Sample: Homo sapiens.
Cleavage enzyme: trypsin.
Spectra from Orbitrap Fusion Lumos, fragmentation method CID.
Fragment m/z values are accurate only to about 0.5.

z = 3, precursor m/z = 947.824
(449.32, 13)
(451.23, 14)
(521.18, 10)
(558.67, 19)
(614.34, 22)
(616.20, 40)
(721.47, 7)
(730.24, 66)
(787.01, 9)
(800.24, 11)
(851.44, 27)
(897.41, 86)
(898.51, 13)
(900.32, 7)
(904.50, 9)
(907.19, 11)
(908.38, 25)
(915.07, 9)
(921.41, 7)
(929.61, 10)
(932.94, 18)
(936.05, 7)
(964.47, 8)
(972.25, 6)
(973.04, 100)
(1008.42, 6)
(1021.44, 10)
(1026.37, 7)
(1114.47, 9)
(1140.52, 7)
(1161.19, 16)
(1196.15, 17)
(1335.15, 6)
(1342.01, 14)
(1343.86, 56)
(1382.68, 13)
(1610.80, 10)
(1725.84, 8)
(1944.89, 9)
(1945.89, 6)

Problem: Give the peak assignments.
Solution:
  451.23 y1 +K[+304.2071]
  614.34 y2 +Y
  800.24 y3 +W
  897.41 y4 +P
  449.32 y4^2
  1140.52 y6 +NE
  1382.68 y8 +LE
  1610.80 y10 +ID
  1725.84 y11 +D
  921.41 y12^2 +D
  1161.19 y16^2
  521.18 b2 +[+304.2071]-TD
  904.50 b5 +RIN
  558.67 b7^2 +PD
  616.20 b8^2 +D
  730.24 b10^2 +ID
  787.01 b11^2 +L
  851.44 b12^2 +E
  908.38 b13^2 +N
  1944.89 b14 +E
  973.04 b14^2
  1021.44 b15^2 +P
  1114.47 b16^2 +W
  1196.15 b17^2 +Y
  1008.42 y5-H2O
  721.47 b10-H2O^2
  964.47 b14-NH3^2 or b14-H2O^2
  898.51 y4 iso1
  1945.89 b14 iso1

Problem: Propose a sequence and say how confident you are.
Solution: {"[+304.2071]-TDRINPDDIDLENEPWYK[+304.2071]": "99%"}